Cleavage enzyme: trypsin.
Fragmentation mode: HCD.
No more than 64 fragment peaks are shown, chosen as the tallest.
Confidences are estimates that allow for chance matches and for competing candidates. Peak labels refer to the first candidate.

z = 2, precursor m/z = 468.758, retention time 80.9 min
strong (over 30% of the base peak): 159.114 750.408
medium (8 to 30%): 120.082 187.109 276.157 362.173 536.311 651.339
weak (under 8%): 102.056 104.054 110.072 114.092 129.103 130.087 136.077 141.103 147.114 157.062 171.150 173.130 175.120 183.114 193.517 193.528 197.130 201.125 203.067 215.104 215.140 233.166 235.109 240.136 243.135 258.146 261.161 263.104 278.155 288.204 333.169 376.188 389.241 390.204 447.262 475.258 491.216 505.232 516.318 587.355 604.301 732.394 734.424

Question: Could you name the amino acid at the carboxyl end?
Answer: It is lysine (K).

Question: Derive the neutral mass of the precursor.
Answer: With 1.00728 as the proton mass, (m/z − 1.00728) × 2 = 935.501 Da.

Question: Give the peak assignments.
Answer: a2 159.114; y6 750.408; imm(F) 120.082; b2 187.109; y5 651.339; int. VDF 362.173; y4 536.311; y2 276.157; y2-H2O 258.146; y3 389.241; y1 147.114; y1-H2O 129.103; int. DF 263.104; y1-NH3 130.087; int. VD 215.104; int. VDFI 475.258; int. DFI 376.188; int. DFIQ[Deamidated] 505.232; int. FI-CO 233.166; int. DF-CO 235.109; int. IQ[Deamidated] 243.135; int. FI 261.161; int. IQ[Deamidated]-CO 215.140; y6-H2O 732.394; int. FIQ[Deamidated] 390.204

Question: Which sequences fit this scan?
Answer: SVVDFIQ[Deamidated]K (99%)

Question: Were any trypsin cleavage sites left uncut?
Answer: None were missed.

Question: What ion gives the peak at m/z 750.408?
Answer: The ion at m/z 750.408 is y6, corresponding to the last 6 residues (VDFIQK), charge 1+.